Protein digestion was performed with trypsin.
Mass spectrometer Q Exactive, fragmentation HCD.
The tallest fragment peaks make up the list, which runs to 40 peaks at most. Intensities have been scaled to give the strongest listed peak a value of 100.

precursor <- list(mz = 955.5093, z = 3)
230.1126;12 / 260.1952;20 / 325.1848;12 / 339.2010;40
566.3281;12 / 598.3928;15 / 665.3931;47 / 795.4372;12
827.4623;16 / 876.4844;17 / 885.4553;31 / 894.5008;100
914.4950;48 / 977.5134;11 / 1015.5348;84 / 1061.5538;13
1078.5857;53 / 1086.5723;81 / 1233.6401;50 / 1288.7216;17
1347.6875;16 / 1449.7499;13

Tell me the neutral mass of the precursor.
Evaluating 3 × (m/z − 1.00728) gives 2863.506 Da.

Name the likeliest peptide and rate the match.
- VPQINITQPSPIQTNFATSDNPAAVIK	high, 98%

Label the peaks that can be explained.
  260.20 y2
  598.39 y6
  827.46 y8
  914.50 y9
  1015.53 y10
  1086.57 y11
  1233.64 y12
  1347.69 y13
  325.18 b3
  665.39 b6
  894.50 b8
  1078.59 b10
  1288.72 b12
  885.46 y17-NH3++
  876.48 b8-H2O
  1061.55 b10-NH3
  230.11 TQ internal
  339.20 PQI internal
  566.33 PQINI internal

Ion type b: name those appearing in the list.
b3, b6, b8, b10 and b12.

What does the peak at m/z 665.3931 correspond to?
m/z 665.3931 is identified as b6, representing the first 6 residues (VPQINI), charge 1+.

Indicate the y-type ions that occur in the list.
y2, y6, y8, y9, y10, y11, y12 and y13.